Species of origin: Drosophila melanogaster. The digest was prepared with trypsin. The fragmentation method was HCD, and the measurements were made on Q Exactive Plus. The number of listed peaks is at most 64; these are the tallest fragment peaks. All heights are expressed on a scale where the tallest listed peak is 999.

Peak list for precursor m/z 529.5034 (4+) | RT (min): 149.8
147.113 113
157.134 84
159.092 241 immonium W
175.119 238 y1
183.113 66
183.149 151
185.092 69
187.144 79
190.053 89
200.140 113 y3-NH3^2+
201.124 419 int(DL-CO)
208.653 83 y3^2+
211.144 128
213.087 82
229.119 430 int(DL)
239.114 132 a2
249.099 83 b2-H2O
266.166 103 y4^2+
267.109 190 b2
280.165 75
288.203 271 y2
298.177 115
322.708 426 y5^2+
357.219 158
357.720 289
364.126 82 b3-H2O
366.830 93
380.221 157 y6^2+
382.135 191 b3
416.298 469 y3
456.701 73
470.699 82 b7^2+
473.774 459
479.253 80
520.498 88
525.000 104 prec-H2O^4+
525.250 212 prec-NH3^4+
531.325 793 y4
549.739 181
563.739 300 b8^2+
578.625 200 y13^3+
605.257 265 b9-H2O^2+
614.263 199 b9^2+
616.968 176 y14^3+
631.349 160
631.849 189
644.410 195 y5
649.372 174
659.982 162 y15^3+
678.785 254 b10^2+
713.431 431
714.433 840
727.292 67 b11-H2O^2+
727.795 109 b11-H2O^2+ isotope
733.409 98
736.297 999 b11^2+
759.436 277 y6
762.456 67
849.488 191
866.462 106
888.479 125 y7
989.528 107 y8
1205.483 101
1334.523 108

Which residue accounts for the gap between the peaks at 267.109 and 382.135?
That is a gap of 115.026, so it matches aspartate (D) (residue mass 115.027).

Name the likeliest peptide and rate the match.
HEDDRTWWTEDLDKLR, 99%
Looks chimeric with: LPSIITM(+15.99)LR [z=2] - b2 211.144, b3 298.177, y5 649.372, y6 762.456, y7 849.488